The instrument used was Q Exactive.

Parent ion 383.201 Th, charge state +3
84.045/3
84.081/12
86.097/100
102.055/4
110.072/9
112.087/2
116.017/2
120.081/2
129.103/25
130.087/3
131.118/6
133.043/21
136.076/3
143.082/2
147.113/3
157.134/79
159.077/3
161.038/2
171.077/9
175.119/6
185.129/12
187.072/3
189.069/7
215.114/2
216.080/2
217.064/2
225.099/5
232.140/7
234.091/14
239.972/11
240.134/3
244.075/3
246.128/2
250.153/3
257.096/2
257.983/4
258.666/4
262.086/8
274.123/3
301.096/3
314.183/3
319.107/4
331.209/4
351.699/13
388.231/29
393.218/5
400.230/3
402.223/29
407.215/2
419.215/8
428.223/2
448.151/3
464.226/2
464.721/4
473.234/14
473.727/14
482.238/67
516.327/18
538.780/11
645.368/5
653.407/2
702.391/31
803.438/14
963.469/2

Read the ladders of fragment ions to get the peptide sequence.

The neutral mass calculated from the precursor m/z 383.201 and charge 3+ is 1146.581 Da.

Start at 19.018 (water plus a proton) and follow the y series from the C-terminus:
y1 175.119: +156.101 = R
y2 232.140: +57.021 = G
y3 331.209: +99.069 = V
y4 388.231: +57.022 = G
y5 516.327: +128.096 = K
y6 645.368: +129.041 = E
y7 702.391: +57.023 = G
y8 803.438: +101.047 = T
y9 963.469: +160.031 = C(+57.02)
Step from the last y ion to MH+: 184.12 = a mass that would fit A + L/I

Partial sequence: (184.12 Da)C[Carbamidomethyl]TGEKGVGR.

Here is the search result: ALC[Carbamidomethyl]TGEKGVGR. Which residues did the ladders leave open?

AL accounts for the 184.12 gap (calc. 184.121).
Calculated mass 1146.582 Da; observed 1146.581 Da.

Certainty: 99%
What each peak is: 84.045 (imm E-H2O) | 84.081 (imm K-NH3) | 86.097 (imm L/I) | 102.055 (imm E) | 112.087 (imm R-NH3) | 133.043 (imm C(cam)) | 157.134 (a2) | 159.077 (int TG) | 175.119 (y1) | 185.129 (b2) | 187.072 (int GE) | 215.114 (y2-NH3) | 232.140 (y2) | 234.091 (int C[Carbamidomethyl]T-CO) | 244.075 (int C[Carbamidomethyl]T-H2O) | 246.128 (int LC[Carbamidomethyl]-CO) | 250.153 (y5-NH3 2+) | 258.666 (y5 2+) | 262.086 (int C[Carbamidomethyl]T) | 274.123 (int LC[Carbamidomethyl]) | 301.096 (int C[Carbamidomethyl]TG-H2O) | 314.183 (y3-NH3) | 319.107 (int C[Carbamidomethyl]TG) | 331.209 (y3) | 351.699 (y7 2+) | 388.231 (y4) | 393.218 (y8-H2O 2+) | 402.223 (y8 2+) | 448.151 (int C[Carbamidomethyl]TGE) | 473.234 (y9-H2O 2+) | 473.727 (y9-NH3 2+) | 482.238 (y9 2+) | 516.327 (y5) | 538.780 (y10 2+) | 645.368 (y6) | 702.391 (y7) | 803.438 (y8) | 963.469 (y9)